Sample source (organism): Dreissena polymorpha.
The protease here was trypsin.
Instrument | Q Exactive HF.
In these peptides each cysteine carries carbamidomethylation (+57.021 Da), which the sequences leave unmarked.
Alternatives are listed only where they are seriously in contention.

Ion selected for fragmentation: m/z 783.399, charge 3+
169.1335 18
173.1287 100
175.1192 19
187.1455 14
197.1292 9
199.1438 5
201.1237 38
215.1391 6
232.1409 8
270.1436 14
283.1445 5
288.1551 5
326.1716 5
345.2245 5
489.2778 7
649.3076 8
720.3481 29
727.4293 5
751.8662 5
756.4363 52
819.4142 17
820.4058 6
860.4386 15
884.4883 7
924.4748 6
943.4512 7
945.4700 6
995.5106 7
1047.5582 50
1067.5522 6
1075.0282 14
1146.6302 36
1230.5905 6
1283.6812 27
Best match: SLSATCFNALHVYQPTNVLGR
How sure: 0.99
Competing matches: -
Mods: only the fixed ones
Chemical formula: C103H162N30O31S
Calculated monoisotopic mass: 2347.1743 Da
Intensity explained: 65%
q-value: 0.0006
Source protein: Uncharacterized protein (DPMN_105942, A0A9D4QJ72)
Annotation: 173.1287 a2, 175.1192 y1, 201.1237 b2, 232.1409 y2, 270.1436 b3-H2O, 288.1551 b3, 345.2245 y3, 756.4363 y7, 884.4883 y8, 995.5106 y17^2, 1047.5582 y9, 1146.6302 y10, 1283.6812 y11